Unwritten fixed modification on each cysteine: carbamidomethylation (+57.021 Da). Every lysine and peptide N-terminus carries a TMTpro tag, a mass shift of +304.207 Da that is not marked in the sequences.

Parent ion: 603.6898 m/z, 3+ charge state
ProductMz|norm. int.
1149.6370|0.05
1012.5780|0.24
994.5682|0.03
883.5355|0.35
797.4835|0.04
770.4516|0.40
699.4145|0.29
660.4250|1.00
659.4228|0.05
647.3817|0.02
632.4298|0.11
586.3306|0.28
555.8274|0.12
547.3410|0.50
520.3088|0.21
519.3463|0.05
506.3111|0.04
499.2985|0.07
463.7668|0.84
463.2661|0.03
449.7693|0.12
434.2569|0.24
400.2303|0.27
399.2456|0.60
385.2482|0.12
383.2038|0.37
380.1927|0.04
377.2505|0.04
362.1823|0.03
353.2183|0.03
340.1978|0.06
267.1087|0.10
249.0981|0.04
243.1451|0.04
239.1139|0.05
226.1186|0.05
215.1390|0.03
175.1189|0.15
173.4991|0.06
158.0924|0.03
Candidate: ELLHELALSVPGAR
Est. probability: 99%
PTMs: only the fixed ones; Chemical formula: C75[13C]7H138N20[15N]2O23; Calculated mass: 1808.0481 Da; Error: -0.3 ppm; Intensity explained: 91%; Source protein: V-set and transmembrane domain-containing protein 2B (Vstm2b, D4A3Q0); Position in protein: 74-87
Peak labels: 158.0924 is y1-NH3; 175.1189 is y1; 226.1186 is internal PGA; 239.1139 is internal HE-CO; 249.0981 is internal HE-H2O; 267.1087 is internal HE; 362.1823 is internal LHE-H2O; 380.1927 is internal LHE; 383.2038 is y4-NH3; 399.2456 is b4++; 400.2303 is y4; 434.2569 is b1; 463.7668 is b5++; 499.2985 is y5; 519.3463 is a2; 520.3088 is b6++; 547.3410 is b2; 555.8274 is b7++; 586.3306 is y6; 632.4298 is a3; 660.4250 is b3; 699.4145 is y7; 770.4516 is y8; 797.4835 is b4; 883.5355 is y9; 994.5682 is y10-H2O; 1012.5780 is y10; 1149.6370 is y11

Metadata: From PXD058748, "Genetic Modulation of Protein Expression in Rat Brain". The sample comes from Rattus norvegicus. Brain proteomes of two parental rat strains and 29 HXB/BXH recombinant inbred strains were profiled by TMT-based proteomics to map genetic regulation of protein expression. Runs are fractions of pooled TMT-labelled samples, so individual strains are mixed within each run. Digestion protease: trypsin. Mass spectrometer Orbitrap Fusion, fragmentation HCD.